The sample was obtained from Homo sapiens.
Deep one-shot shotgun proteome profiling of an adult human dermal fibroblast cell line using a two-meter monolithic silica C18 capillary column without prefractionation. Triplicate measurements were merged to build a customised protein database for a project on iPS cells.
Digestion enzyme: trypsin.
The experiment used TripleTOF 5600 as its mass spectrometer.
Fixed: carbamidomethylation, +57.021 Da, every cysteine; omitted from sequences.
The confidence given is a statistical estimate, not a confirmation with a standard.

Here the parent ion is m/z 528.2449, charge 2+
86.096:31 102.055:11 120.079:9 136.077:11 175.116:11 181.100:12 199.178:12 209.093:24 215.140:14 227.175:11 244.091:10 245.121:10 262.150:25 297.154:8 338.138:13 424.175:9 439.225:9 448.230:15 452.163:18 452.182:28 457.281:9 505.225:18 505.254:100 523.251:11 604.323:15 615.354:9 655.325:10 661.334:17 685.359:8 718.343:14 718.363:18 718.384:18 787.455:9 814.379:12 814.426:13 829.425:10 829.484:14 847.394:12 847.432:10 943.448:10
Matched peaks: {"175.116": "y1", "262.150": "y2", "448.230": "y3", "505.254": "y4", "604.323": "y5", "661.334": "y6", "718.363": "y7", "847.394": "y8", "209.093": "b2", "338.138": "b3", "452.182": "b5", "245.121": "y2-NH3", "181.100": "a2", "244.091": "internal-EGG", "102.055": "Imm-E"}
Candidate: (-17.03)-QPEGGVGWSR (very high, 99%)
Elemental formula: C46H66N14O15
Precursor mass error: -7.5 ppm
Matched intensity: 51%
Cleavages seen: 8 of 9
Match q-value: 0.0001
Source protein: Endosialin (CD248, Q9HCU0)
Residues: 216-225
Neutral mass: 1054.475 Da
Stretches of unproven order: Q1-P2